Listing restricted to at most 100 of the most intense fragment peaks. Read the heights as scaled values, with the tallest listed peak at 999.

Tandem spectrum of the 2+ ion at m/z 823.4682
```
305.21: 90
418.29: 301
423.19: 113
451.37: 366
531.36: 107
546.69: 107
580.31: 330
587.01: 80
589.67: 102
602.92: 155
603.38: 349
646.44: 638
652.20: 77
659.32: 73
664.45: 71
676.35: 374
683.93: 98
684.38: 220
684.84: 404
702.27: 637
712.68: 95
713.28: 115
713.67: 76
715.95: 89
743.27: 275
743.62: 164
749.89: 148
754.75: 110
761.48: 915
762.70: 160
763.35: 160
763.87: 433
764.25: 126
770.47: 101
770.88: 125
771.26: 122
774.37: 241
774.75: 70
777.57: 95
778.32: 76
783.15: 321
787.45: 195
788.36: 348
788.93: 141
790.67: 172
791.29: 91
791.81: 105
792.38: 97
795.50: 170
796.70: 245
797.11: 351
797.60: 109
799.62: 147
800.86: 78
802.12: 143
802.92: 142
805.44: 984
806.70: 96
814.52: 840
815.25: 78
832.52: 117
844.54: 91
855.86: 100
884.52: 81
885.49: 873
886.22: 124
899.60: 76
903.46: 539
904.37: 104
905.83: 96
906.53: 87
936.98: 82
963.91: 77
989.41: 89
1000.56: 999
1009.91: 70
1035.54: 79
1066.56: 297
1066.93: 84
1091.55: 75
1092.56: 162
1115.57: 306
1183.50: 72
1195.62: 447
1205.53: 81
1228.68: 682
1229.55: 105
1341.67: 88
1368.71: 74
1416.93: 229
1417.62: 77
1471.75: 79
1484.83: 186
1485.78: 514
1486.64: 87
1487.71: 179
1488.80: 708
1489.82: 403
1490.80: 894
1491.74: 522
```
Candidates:
1) [TMTpro]-LLDDAAYEK[TMTpro] 0.99
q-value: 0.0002 | Measured neutral mass: 1644.922 Da | Stretches of unproven order: none
Assigned peaks: {"b_1": 418.29, "y_1": 451.37, "b_2": 531.36, "y_2": 580.31, "b_3": 646.44, "b_4": 761.48, "b_5": 832.52, "y_5": 885.49, "b_6": 903.46, "b_6+i": 904.37, "y_6": 1000.56, "b_7": 1066.56, "y_7": 1115.57, "b_8": 1195.62, "y_8": 1228.68, "y_8+i": 1229.55}

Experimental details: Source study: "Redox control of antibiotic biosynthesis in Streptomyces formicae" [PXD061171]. The material is from Streptomyces formicae. Sample conditions: material: whole-cell biomass; medium: SFM agar; time: 5 days growth. Enzyme used for proteolysis: trypsin. Mass spectrometer: Orbitrap Eclipse. Fragmentation method: CID. Fragment masses are of low resolution, good to about 0.5 m/z.